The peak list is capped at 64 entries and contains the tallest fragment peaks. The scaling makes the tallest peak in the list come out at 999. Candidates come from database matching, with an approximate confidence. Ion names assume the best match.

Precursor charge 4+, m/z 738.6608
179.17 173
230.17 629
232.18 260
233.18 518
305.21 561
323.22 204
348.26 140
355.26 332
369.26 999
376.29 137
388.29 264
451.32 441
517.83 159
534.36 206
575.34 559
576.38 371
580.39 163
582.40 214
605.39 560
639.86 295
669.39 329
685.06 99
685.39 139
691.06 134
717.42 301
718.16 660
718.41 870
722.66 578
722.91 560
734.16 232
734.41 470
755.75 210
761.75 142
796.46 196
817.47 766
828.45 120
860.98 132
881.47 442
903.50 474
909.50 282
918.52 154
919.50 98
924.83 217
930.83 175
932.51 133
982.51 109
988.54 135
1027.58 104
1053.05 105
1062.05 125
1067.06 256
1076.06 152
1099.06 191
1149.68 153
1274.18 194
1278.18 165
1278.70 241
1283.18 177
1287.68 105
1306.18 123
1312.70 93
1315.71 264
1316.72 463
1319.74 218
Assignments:
305.21: tag ion
369.26: b1(2+)
451.32: y1
517.83: b4(2+)
534.36: y2-CH4SO
575.34: b5(2+)
605.39: y3-CH4SO
639.86: b6(2+)
669.39: y3
691.06: b10(3+)
722.66: precursor-CH4SO(4+)
722.91: precursor-CH4SO(4+) iso1
734.16: precursor-H2O(4+)
734.41: precursor-NH3(4+)
761.75: b12(3+)
817.47: y5-CH4SO
828.45: y9-H2O(2+)
881.47: y5
918.52: y6-CH4SO
982.51: y6
1027.58: b10-NH3(2+)
1099.06: y14-H2O(2+)
1149.68: b5
Candidate: [+304.2071]-K[+304.2071]PAEDEW[+15.9949]GK[+304.2071]TPDAM[+15.9949]K[+304.2071]
Est. probability: 70%
Observed mass: 2950.614 Da

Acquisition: Organism: Homo sapiens. Proteins were digested with trypsin. Acquisition details: instrument Orbitrap Exploris 480, fragmentation HCD.